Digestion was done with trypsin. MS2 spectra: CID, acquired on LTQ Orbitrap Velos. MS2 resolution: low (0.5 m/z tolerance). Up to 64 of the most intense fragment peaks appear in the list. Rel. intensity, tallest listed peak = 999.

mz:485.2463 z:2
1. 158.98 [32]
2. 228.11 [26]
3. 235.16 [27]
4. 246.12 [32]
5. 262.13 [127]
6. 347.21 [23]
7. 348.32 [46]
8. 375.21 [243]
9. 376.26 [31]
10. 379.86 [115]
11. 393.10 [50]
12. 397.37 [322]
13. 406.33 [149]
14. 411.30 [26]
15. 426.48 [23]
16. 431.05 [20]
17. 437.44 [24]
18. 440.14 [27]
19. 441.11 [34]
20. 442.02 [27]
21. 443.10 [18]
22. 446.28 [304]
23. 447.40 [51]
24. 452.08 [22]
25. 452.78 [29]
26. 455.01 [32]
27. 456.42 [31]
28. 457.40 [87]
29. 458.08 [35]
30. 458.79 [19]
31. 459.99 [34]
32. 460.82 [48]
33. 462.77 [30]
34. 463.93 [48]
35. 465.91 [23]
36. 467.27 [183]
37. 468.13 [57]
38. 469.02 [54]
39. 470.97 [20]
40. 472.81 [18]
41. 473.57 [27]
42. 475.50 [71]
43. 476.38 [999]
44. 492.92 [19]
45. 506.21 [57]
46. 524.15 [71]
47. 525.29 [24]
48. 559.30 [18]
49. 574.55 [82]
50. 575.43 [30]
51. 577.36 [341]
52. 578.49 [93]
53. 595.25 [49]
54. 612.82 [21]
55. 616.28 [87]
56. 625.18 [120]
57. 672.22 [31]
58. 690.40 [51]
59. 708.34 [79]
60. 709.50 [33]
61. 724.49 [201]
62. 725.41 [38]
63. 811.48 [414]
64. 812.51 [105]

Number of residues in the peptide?
It has 9 residues.

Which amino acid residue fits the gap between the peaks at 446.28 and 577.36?
Delta = 131.08; match: methionine (M) (residue mass 131.04).

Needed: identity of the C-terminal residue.
It is arginine (R).

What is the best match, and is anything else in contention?
* SASFMALSR - almost certain

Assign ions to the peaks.
158.98 (b2) | 228.11 (b3-H2O) | 246.12 (b3) | 262.13 (y2) | 375.21 (y3) | 376.26 (y3 isotope) | 393.10 (b4) | 397.37 (y7-H2O++) | 406.33 (y7++) | 446.28 (y4) | 447.40 (y4 isotope) | 476.38 (precursor-H2O++) | 506.21 (b5-H2O) | 524.15 (b5) | 525.29 (b5 isotope) | 559.30 (y5-H2O) | 577.36 (y5) | 578.49 (y5 isotope) | 595.25 (b6) | 690.40 (b7-H2O) | 708.34 (b7) | 709.50 (b7 isotope) | 724.49 (y6) | 725.41 (y6 isotope) | 811.48 (y7) | 812.51 (y7 isotope)

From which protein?
Transketolase (HDF16_003974, A0A7W8E550, Granulicella aggregans), residues 513 to 521 (shared; other genes: 1).

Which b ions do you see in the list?
b2, b3, b4, b5, b6 and b7.